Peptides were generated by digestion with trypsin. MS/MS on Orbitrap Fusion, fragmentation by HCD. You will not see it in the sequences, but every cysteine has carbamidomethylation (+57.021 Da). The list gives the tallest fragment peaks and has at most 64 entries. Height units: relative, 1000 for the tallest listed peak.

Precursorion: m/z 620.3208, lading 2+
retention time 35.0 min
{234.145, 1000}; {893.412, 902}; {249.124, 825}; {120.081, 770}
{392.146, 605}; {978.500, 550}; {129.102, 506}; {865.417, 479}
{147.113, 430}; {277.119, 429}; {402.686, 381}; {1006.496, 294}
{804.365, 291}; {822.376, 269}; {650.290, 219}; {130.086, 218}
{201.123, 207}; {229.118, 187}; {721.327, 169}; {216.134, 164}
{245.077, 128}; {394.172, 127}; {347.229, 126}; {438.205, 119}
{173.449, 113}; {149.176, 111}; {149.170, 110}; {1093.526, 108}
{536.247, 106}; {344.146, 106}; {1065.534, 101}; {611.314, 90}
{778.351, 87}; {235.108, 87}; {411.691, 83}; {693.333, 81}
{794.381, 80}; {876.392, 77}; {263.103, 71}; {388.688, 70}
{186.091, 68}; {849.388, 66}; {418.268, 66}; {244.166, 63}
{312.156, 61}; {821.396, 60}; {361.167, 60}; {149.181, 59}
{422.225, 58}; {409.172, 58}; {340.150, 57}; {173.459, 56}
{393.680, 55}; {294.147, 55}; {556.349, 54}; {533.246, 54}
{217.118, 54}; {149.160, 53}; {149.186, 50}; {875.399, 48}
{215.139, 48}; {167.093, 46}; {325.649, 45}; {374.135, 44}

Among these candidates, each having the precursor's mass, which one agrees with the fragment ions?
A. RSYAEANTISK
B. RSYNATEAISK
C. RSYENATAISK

Result: C, RSYENATAISK.

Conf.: confident, 99%
Ion assignments: 234.145 = y2, 893.412 = b8, 978.500 = a9, 129.102 = y1-H2O, 865.417 = a8, 147.113 = y1, 402.686 = b7-H2O++, 1006.496 = b9, 804.365 = b7-H2O, 822.376 = b7, 650.290 = b5, 130.086 = y1-NH3, 201.123 = internal IS, 721.327 = b6, 216.134 = y2-H2O, 347.229 = y3, 438.205 = b8-H2O++, 1093.526 = b10, 536.247 = b4, 1065.534 = a10, 611.314 = precursor-H2O++, 411.691 = b7++, 693.333 = a6, 794.381 = a7, 876.392 = b8-NH3, 418.268 = y4, 361.167 = b6++, 217.118 = y2-NH3, 875.399 = b8-H2O, 325.649 = b5++